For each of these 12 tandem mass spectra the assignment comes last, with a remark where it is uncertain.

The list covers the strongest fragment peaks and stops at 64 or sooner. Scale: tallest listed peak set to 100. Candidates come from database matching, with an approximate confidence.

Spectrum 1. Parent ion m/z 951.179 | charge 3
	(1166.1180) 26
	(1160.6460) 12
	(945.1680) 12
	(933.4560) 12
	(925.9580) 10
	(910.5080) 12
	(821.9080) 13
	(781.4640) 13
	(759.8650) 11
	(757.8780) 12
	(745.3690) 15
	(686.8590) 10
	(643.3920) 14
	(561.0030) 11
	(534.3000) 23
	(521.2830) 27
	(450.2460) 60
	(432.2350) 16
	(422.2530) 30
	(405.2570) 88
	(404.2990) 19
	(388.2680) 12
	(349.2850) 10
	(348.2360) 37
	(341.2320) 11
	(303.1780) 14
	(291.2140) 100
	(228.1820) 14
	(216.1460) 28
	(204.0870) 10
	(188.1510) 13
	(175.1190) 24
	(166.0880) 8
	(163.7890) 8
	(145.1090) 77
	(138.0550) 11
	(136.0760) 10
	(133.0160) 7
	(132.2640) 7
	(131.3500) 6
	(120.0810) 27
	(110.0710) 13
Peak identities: immonium H at 110.0710, immonium F at 120.0810, intact tag at 145.1090, a1 at 188.1510, b1 at 216.1460, y1 at 291.2140, b2 at 303.1780, y2 at 404.2990, a3 at 422.2530, b3-H2O at 432.2350, b3 at 450.2460, b4 at 521.2830, y4-NH3 at 643.3920, b11++ at 757.8780, b12++ at 821.9080, b14++ at 925.9580, parent-H2O+++ at 945.1680, y17++ at 1166.1180
Peptide call: [iTRAQ4plex]-ASFAPMEDK[iTRAQ4plex]LNQAHLEVQQLK[iTRAQ4plex], carrying a sodium ion in place of a proton (+21.982 Da) at an undetermined site (0.40) / something else (0.60)

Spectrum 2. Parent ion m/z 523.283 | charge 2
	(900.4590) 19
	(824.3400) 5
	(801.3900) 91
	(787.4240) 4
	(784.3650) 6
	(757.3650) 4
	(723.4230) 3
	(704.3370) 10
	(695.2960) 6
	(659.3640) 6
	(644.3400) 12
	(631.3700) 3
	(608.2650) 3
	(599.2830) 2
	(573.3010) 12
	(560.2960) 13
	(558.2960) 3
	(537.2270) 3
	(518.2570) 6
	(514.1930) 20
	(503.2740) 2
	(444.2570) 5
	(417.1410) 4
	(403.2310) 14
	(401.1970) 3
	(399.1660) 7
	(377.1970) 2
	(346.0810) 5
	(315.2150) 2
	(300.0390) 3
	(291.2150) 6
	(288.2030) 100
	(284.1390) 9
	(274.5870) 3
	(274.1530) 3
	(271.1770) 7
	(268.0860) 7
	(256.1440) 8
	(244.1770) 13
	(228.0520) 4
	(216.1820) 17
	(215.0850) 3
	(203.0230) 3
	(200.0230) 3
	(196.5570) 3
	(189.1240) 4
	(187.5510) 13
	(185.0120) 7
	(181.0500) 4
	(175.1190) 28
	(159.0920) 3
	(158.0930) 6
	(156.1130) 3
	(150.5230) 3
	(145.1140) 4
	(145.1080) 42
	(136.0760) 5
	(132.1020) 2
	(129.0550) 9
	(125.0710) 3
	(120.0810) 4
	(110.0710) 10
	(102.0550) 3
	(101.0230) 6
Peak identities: intact tag at 145.1080, y1-NH3 at 158.0930, immonium W at 159.0920, y1 at 175.1190, a1 at 216.1820, b1 at 244.1770, internal PW-CO at 256.1440, y2-NH3 at 271.1770, internal PW at 284.1390, y2 at 288.2030, internal PWD at 399.1660, y6++ at 401.1970, y3 at 403.2310, internal WDD at 417.1410, internal PWDD at 514.1930, y4 at 518.2570, y5 at 704.3370, b5 at 757.3650, y6-NH3 at 784.3650, y6 at 801.3900
Peptide call: [iTRAQ4plex]-VPWDDLR at M+1 (0.99)
Formula: C45[13C]3H73N12[15N]O13
Monoisotopic mass: 1043.5522 Da
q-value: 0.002

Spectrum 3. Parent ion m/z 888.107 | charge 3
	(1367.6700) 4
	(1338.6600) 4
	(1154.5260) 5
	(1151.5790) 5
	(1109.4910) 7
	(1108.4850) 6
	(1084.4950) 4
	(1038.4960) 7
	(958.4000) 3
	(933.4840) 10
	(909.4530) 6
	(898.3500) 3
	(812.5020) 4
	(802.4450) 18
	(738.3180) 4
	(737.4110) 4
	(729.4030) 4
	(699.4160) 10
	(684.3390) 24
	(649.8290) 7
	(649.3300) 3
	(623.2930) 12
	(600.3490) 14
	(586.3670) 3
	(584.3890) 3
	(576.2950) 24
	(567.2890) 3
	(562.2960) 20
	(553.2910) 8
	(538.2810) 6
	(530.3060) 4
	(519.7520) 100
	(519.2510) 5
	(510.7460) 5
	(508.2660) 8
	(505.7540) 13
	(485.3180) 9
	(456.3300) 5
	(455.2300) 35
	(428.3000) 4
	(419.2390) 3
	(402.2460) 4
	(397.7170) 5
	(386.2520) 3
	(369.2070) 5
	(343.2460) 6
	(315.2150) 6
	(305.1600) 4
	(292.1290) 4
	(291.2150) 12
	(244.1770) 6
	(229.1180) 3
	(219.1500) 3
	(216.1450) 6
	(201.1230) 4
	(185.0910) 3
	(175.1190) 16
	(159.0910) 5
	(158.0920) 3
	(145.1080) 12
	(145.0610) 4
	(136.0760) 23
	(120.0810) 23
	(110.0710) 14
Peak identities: immonium Y at 136.0760, intact tag at 145.1080, y1-NH3 at 158.0920, y1 at 175.1190, b2 at 386.2520, b3 at 485.3180, b4 at 586.3670, b6 at 802.4450, b7 at 933.4840, y9 at 1154.5260, y11 at 1338.6600
Peptide call: [iTRAQ4plex]-IQVTTDMYQVLAANTYQLEC[Carbamidomethyl]R at M+1 (0.80) / something else (0.20)

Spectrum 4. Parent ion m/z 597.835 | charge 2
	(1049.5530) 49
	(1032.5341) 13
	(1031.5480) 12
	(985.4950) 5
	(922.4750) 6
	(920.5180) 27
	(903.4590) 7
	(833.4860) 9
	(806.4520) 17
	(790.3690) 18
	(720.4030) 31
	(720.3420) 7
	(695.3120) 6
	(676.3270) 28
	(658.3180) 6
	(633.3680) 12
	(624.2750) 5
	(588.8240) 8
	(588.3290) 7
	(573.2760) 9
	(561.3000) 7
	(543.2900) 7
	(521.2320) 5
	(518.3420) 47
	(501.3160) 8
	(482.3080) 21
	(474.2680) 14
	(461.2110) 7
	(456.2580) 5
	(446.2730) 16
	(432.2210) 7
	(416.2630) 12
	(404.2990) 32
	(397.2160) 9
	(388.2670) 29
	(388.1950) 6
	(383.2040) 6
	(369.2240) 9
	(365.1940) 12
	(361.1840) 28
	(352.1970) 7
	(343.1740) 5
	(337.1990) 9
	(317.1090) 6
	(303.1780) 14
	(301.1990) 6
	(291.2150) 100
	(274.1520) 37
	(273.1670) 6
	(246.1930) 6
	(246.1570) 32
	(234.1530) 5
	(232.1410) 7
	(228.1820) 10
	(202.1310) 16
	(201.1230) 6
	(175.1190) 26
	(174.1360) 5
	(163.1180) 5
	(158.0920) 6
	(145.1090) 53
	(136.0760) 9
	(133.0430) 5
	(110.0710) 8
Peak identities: intact tag at 145.1090, internal SL at 201.1230, a1 at 246.1570, b1 at 274.1520, y1 at 291.2150, internal SDN at 317.1090, b2-H2O at 343.1740, b2 at 361.1840, y2 at 404.2990, a3 at 446.2730, b3-H2O at 456.2580, b3 at 474.2680, y3-NH3 at 501.3160, y3 at 518.3420, b4-H2O at 543.2900, b4 at 561.3000, parent-H2O++ at 588.3290, parent-NH3++ at 588.8240, y4 at 633.3680, b5-H2O at 658.3180, b5 at 676.3270, y5 at 720.4030, b6 at 790.3690, y6 at 833.4860, b7 at 903.4590, y7 at 920.5180
Peptide call: [iTRAQ4plex]-ESLSDNLK[iTRAQ4plex] at M+1 (0.99)
Formula: C45[13C]6H88N12[15N]2O18
Monoisotopic mass: 1192.6543 Da
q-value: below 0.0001

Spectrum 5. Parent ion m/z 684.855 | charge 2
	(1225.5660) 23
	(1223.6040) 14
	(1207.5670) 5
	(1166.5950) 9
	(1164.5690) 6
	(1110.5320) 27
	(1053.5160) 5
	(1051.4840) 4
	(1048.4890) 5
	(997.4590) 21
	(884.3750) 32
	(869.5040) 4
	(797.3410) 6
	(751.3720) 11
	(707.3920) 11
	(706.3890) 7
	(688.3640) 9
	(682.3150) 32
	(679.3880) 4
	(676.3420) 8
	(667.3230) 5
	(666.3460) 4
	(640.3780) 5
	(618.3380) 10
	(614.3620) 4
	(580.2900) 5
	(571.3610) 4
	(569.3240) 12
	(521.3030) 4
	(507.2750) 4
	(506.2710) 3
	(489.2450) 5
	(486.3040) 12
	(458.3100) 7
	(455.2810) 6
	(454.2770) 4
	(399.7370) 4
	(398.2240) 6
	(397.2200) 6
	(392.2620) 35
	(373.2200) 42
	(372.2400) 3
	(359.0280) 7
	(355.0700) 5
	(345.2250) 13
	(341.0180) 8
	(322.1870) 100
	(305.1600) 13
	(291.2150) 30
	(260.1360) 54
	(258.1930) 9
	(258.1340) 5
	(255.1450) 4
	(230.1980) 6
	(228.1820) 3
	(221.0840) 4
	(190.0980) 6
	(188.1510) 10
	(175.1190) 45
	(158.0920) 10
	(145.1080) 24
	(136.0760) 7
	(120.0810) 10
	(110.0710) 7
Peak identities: immonium F at 120.0810, intact tag at 145.1080, y1-NH3 at 158.0920, y1 at 175.1190, a1 at 230.1980, b1 at 258.1930, y2-NH3 at 305.1600, y2 at 322.1870, b2 at 345.2250, y4-NH3 at 489.2450, y4 at 506.2710, y4 isotope at 507.2750, y6 at 706.3890, y6 isotope at 707.3920
Peptide call: [iTRAQ4plex]-ISSN[Deamidated]DSLPSFR at M+1 (0.40) / [iTRAQ4plex]-ISSNDSLPSFR at M+2 (0.35) / [iTRAQ4plex]-LSIC[Carbamidomethyl]GGEDTK[iTRAQ4plex] at M+1 (0.05) / something else (0.20)

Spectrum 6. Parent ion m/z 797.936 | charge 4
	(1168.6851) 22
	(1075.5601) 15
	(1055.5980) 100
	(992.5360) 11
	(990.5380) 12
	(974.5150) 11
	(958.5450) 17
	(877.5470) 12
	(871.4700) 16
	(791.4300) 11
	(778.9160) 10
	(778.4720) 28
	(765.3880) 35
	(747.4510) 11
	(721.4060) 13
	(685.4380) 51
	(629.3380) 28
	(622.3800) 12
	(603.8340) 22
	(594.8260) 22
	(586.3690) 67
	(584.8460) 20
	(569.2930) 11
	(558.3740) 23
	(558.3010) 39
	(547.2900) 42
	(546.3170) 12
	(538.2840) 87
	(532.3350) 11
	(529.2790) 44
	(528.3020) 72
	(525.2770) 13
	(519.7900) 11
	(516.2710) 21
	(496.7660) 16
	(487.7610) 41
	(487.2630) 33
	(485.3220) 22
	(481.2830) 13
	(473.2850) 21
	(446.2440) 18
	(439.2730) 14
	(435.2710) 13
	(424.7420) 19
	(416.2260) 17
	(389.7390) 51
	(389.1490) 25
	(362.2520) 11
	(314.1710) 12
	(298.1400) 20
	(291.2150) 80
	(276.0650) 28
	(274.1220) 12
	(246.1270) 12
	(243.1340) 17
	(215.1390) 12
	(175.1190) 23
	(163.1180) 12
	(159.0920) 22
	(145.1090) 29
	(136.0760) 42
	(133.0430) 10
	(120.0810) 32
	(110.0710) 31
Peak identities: immonium C(cam) at 133.0430, intact tag at 145.1090, y1 at 291.2150, internal LEA at 314.1710, internal LDC[Carbamidomethyl] at 389.1490, b7++ at 446.2440, b8-H2O++ at 487.7610, b8++ at 496.7660, y8-NH3++ at 519.7900, y8++ at 528.3020, b2 at 532.3350, b9-H2O++ at 538.2840, b9++ at 547.2900, y9++ at 584.8460, b10-H2O++ at 594.8260, b10++ at 603.8340, y11++ at 721.4060, y12++ at 778.9160, y7 at 958.5450, b8-H2O at 974.5150, b8 at 992.5360, y8 at 1055.5980, b9-H2O at 1075.5601, y9 at 1168.6851
Peptide call: [iTRAQ4plex]-K[iTRAQ4plex]DGSASGTTLLEALDC[Carbamidomethyl]ILPPTRPTDK[iTRAQ4plex] (0.90)
Formula: C129[13C]9H234N35[15N]3O45S
Monoisotopic mass: 3187.7124 Da
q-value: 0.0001

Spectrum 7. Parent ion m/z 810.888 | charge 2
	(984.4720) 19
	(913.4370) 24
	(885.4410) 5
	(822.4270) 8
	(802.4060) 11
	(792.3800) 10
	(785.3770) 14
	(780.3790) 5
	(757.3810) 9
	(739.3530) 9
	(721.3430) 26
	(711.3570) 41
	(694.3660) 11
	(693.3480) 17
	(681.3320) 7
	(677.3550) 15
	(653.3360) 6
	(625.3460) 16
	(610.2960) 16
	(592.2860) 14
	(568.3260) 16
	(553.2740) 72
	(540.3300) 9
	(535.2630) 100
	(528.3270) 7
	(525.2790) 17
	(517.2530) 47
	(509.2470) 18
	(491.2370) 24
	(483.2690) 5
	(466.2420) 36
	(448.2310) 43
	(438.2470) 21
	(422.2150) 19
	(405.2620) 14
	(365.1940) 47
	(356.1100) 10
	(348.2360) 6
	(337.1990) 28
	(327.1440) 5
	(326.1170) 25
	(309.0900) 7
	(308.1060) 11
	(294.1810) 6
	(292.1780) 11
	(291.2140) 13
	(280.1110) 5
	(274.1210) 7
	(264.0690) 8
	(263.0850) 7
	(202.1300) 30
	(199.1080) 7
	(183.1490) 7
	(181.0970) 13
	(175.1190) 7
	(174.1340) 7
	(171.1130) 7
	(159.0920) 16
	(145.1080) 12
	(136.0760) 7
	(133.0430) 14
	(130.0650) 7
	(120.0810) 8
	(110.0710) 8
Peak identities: immonium F at 120.0810, immonium C(cam) at 133.0430, immonium Y at 136.0760, intact tag at 145.1080, b1 at 292.1780, y2-H2O at 308.1060, y2 at 326.1170, b2 at 405.2620, a3 at 540.3300, b3 at 568.3260, b4 at 625.3460, a5 at 757.3810, b5 at 785.3770, a6 at 885.4410, b6 at 913.4370, b7 at 984.4720
Peptide call: [iTRAQ4plex]-FLYGC[Carbamidomethyl]QAPTIC[Carbamidomethyl]F (0.99)
Formula: C72[13C]3H109N16[15N]O19S2
Monoisotopic mass: 1619.7598 Da
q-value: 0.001
Cleavage: one end was not made by the enzyme

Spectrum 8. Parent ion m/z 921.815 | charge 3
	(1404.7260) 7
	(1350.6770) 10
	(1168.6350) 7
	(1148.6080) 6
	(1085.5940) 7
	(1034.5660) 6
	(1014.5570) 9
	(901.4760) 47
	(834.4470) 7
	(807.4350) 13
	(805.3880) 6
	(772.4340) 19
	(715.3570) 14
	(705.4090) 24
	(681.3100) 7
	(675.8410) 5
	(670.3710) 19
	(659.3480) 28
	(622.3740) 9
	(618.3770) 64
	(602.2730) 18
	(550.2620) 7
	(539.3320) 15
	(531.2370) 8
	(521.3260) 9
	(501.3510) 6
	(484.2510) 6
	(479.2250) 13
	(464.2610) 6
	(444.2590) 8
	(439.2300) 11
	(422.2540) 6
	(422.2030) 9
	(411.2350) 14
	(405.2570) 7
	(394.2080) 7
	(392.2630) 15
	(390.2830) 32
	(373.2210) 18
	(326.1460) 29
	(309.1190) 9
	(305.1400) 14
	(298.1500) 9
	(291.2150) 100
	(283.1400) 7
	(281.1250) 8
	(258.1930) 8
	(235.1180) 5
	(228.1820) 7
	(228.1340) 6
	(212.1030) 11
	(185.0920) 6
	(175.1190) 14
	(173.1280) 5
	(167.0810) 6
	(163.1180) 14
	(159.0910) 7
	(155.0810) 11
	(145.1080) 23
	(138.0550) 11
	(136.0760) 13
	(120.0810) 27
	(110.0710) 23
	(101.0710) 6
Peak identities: immonium Q at 101.0710, immonium H at 110.0710, immonium F at 120.0810, intact tag at 145.1080, internal PG at 155.0810, internal NI at 228.1340, b1 at 258.1930, internal QPG at 283.1400, y1 at 291.2150, b2 at 373.2210, y2 at 392.2630, b3 at 444.2590, y3-H2O at 521.3260, y3 at 539.3320, b5 at 659.3480, y4 at 670.3710, y10++ at 675.8410, internal PGQNFH at 681.3100, b6 at 772.4340, y5 at 807.4350, b7 at 901.4760, b8 at 1014.5570, b9 at 1085.5940, b10-H2O at 1168.6350, y10 at 1350.6770
Peptide call: [iTRAQ4plex]-LN[Deamidated]ATNIELATVQPGQNFHMFTK[iTRAQ4plex] (0.98)
Formula: C118[13C]6H195N31[15N]2O36S
Monoisotopic mass: 2762.4305 Da
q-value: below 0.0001

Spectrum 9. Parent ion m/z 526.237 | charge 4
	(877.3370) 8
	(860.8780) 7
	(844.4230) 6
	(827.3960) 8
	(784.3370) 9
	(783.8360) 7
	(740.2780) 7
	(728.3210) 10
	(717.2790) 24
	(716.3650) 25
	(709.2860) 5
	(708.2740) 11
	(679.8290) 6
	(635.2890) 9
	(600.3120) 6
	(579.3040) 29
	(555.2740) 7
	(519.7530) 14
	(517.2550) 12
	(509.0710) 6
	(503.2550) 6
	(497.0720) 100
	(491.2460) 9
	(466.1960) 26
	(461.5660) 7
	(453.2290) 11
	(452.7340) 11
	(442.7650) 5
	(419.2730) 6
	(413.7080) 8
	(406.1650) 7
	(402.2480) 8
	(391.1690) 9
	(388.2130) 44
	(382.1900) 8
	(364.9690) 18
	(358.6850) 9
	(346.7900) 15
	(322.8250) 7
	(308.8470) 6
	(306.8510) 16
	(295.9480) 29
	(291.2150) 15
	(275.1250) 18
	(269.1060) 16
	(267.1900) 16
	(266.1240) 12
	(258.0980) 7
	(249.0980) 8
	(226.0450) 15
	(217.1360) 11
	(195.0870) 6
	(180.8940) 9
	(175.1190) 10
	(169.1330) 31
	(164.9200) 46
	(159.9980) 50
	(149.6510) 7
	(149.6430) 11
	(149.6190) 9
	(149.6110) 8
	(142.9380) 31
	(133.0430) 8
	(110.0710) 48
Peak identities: immonium H at 110.0710, immonium C(cam) at 133.0430, a2 at 217.1360, internal AGH at 266.1240, y1 at 291.2150, y4++ at 358.6850, b3 at 382.1900, y2-NH3 at 402.2480, internal MHH at 406.1650, y2 at 419.2730, y6++ at 491.2460, y7++ at 519.7530, y8++ at 555.2740, y3 at 579.3040, y9++ at 635.2890, y4 at 716.3650, y11++ at 728.3210, y12-NH3++ at 783.8360, y12-NH3++ isotope at 784.3370, y5-NH3 at 827.3960, y5 at 844.4230, y13++ at 860.8780
Peptide call: LMHHQGEC[Carbamidomethyl]AGHQHC[Carbamidomethyl]QK[iTRAQ4plex] (0.99)
Formula: C82[13C]3H132N31[15N]O25S3
Monoisotopic mass: 2100.9275 Da
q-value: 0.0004

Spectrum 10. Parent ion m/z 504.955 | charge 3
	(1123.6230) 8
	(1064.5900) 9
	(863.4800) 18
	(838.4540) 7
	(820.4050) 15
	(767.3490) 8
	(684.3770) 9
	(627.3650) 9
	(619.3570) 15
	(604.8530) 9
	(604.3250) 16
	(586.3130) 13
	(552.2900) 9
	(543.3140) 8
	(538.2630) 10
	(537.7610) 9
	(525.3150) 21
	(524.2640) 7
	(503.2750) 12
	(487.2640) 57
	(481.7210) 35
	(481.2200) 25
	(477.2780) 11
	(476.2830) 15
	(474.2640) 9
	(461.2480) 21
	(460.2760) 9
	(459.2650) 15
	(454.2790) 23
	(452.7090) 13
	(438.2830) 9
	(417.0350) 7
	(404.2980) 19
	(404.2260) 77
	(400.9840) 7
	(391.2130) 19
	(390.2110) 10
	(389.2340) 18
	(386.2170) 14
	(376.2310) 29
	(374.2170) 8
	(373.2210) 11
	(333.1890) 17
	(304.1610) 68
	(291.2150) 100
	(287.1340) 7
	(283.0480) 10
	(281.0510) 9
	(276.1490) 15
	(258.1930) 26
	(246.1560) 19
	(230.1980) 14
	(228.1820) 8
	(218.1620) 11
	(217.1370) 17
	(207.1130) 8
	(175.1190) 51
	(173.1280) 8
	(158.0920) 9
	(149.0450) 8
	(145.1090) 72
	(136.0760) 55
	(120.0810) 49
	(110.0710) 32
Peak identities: immonium F at 120.0810, intact tag at 145.1090, y1-NH3 at 158.0920, y1 at 175.1190, b1 at 276.1490, y2-NH3 at 287.1340, y2 at 304.1610, b2 at 389.2340, b3 at 460.2760, b4-H2O at 543.3140, b8++ at 604.8530, y5 at 838.4540, y8 at 1123.6230
Peptide call: [iTRAQ4plex]-MLATLFK[iTRAQ4plex]DER at M+1 (0.99)
Formula: C62[13C]6H114N16[15N]2O18S
Monoisotopic mass: 1510.8421 Da
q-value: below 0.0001

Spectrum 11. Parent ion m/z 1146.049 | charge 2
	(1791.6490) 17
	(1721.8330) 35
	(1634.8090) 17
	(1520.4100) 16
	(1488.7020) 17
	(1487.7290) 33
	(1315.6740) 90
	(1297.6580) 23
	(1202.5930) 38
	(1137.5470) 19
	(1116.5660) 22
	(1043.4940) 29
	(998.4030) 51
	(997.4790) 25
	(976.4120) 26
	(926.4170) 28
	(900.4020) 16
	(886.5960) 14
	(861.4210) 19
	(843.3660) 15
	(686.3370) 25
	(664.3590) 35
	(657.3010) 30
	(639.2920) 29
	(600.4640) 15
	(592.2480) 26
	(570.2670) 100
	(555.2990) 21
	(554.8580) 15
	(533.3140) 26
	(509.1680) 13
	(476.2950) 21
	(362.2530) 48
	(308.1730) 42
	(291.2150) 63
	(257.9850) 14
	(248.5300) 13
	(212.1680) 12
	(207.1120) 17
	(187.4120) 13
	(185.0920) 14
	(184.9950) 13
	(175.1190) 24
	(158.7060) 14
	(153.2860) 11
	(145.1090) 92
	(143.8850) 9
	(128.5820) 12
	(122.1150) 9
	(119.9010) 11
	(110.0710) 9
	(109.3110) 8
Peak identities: none made
Peptide call: none found

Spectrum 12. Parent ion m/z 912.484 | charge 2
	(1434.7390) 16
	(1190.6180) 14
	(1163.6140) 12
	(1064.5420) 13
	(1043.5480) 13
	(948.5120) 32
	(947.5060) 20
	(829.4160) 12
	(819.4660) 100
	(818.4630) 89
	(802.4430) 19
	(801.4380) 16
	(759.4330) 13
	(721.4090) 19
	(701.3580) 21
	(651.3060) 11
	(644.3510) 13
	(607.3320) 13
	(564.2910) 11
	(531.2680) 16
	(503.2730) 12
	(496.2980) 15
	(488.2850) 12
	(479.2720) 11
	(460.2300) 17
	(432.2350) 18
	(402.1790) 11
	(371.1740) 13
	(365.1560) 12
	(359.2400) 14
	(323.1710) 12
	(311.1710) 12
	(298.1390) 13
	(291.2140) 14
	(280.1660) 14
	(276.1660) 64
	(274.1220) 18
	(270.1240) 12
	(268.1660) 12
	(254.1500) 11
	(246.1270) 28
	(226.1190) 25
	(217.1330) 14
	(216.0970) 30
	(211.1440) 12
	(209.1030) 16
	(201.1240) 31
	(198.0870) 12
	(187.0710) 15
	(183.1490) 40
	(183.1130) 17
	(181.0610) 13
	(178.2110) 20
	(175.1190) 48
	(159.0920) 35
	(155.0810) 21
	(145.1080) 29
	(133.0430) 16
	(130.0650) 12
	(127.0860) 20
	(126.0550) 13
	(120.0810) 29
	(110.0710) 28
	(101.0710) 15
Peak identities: immonium Q at 101.0710, immonium F at 120.0810, intact tag at 145.1080, y1 at 175.1190, y2 at 276.1660, y6 at 701.3580, y7 at 829.4160, y9 at 1043.5480, y10 at 1190.6180, y12 at 1434.7390
Peptide call: [iTRAQ4plex]-FPPFFTLQPNVDTR at M+1 (0.99)
Formula: C84[13C]3H127N20[15N]O22
Monoisotopic mass: 1821.9536 Da
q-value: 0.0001

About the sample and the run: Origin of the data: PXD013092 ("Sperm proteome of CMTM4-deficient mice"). In terms of species, the sample is from Mus musculus. Sample conditions: material: sperm; itraq mix: Cmtm4 knockout and wild type. The protease used was trypsin. Instrument = Q Exactive.